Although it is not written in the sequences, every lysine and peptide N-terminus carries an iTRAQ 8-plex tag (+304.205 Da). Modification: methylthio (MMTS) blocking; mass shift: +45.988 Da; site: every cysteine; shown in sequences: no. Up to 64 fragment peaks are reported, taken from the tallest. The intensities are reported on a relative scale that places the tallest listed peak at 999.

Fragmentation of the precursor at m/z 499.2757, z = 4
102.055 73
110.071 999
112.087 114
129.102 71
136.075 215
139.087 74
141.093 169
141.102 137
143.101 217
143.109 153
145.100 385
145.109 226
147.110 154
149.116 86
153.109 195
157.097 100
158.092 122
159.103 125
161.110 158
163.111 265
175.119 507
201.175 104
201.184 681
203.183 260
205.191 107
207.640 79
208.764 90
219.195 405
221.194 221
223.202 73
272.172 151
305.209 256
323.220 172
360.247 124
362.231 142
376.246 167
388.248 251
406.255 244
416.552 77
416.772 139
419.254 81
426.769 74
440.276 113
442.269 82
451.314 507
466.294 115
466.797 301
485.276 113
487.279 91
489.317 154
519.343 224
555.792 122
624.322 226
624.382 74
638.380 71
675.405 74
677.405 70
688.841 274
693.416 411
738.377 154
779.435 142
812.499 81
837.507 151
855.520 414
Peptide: TLVEHARVETQNHR - strong
Mods: only the fixed ones; Elemental formula: C77[13C]7H140N29[15N]O26; Matched intensity: 25%; Backbone bonds with an ion: 6 of 13; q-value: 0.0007; Residues the ladder does not order: A6-H13
Ions assigned:
* 175.12 = y1 +R
* 555.79 = y9++
* 624.32 = y10++ +H
* 416.55 = y10+++
* 688.84 = y11++ +E
* 738.38 = y12++ +V
* 406.26 = b1 +T
* 519.34 = b2 +L
* 158.09 = y1-NH3
* 102.06 = Imm-E
* 110.07 = Imm-H
* 112.09 = Imm-R-NH3

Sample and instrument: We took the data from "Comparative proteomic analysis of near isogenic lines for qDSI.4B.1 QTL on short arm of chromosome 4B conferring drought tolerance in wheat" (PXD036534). The specimen is from Triticum aestivum. Sample details: strain: near-isogenic line pair qDSI.4B.1-8; material: flag leaf; time: 7 days after anthesis; fraction: 8. Enzymatic digestion was performed using trypsin. Acquisition instrument: Q Exactive HF.